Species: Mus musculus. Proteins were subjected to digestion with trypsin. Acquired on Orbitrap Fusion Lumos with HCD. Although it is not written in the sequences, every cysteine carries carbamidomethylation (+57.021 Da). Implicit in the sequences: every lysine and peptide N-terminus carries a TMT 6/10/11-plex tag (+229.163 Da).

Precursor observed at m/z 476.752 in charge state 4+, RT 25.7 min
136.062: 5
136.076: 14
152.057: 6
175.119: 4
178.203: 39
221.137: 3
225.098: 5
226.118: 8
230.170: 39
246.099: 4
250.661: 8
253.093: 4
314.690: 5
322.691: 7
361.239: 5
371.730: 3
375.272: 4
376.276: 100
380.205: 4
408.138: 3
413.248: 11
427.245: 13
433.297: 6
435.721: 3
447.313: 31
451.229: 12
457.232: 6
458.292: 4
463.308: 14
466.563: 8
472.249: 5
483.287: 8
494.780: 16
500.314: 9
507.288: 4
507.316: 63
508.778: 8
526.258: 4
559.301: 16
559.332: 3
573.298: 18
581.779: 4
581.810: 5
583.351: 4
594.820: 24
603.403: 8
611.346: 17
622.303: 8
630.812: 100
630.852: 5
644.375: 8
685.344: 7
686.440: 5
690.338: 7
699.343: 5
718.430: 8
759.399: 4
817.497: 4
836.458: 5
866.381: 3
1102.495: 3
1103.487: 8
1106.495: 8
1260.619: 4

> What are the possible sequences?
NRQPQYEDHMK (confident, 99%)

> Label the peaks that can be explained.
376.28 y_1, 630.81 b_8++, 507.32 y_2, 230.17 cleaved tag, 573.30 b_7++, 611.35 b_3-NH3, 136.08 Y immonium, 427.25 b_5++, 500.31 b_2, 483.29 b_2-NH3, 226.12 internal QP, 466.56 b_9+++, 622.30 b_8-NH3++, 250.66 b_2++, 508.78 b_6++, 644.38 y_3, 322.69 y_3++, 690.34 b_9-H2O++, 699.34 b_9++, 472.25 prec-H2O++++, 225.10 internal DH-CO, 836.46 b_5-NH3, 314.69 b_3++, 253.09 internal DH, 1260.62 b_8, 526.26 y_6++, 380.21 y_4++, 581.78 y_7-NH3++, 759.40 y_4, 408.14 internal YED, 435.72 y_5-H2O++

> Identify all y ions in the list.
y1, y2, y3, y4 and y6.